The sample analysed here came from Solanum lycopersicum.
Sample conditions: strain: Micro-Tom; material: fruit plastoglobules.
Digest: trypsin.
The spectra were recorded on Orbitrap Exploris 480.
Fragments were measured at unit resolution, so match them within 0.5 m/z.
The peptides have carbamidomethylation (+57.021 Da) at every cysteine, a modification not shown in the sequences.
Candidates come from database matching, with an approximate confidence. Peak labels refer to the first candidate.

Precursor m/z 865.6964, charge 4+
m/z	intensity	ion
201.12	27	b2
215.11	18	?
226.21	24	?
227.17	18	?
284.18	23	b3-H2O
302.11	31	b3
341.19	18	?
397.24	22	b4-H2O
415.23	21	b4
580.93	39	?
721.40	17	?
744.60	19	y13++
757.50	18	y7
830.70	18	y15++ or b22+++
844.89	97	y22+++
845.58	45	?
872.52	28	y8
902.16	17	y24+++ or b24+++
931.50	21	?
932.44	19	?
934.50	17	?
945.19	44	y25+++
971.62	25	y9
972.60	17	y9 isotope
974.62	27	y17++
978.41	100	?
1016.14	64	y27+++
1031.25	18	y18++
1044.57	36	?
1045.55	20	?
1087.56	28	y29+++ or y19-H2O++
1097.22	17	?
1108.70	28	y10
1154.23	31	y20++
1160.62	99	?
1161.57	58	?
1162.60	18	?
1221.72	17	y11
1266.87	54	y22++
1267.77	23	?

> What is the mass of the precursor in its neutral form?
3458.756 Da, the result of (m/z minus 1.00728) times 4.

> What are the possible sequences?
AETLIVEGDPKDMICQTAHELHVDLLVIGSR (prob. 99%)

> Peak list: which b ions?
b2, b3 and b4.

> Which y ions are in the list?
y7, y8, y9, y10, y11, y13, y17, y18, y20, y22, y25 and y27.